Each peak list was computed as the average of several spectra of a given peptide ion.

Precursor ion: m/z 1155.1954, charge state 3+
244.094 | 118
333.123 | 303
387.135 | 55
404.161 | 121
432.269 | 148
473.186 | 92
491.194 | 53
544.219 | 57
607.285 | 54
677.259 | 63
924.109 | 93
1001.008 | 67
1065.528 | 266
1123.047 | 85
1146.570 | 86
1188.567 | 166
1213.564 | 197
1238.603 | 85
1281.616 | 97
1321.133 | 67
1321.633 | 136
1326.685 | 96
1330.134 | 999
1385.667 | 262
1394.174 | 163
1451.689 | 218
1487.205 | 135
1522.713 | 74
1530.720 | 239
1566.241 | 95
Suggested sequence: SNMASADQPSVMDEAYKEFVMQLASWDTRR
Confidence: 0.90
Theoretical neutral mass: 3462.5643 Da | Matched intensity: 85% | Protein match: ECA polysaccharide chain length modulation protein (wzzE, P0AG00) | Residues the ladder does not order: S1-M3, S10-V11, A15-D27, T28-R30
Identified fragments: 1330.134 y22^2 | 333.123 b3 | 1065.528 y17^2 | 1385.667 y23-NH3^2 | 1530.720 y26^2 | 1451.689 y24^2 | 1188.567 y19^2 | 1394.174 y23^2 | 432.269 y3 | 1321.633 y22-NH3^2 | 1487.205 y25^2 | 404.161 b4 | 244.094 int. DQ | 1281.616 y21^2 | 1566.241 y27^2 | 473.186 b5-H2O | 1123.047 y18^2 | 1001.008 y16^2 | 1321.133 y22-H2O^2 | 677.259 b7 | 544.219 b6-H2O | 387.135 b4-NH3 | 491.194 b5

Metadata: The sample was taken from Escherichia coli. Note that fragmentation was by HCD.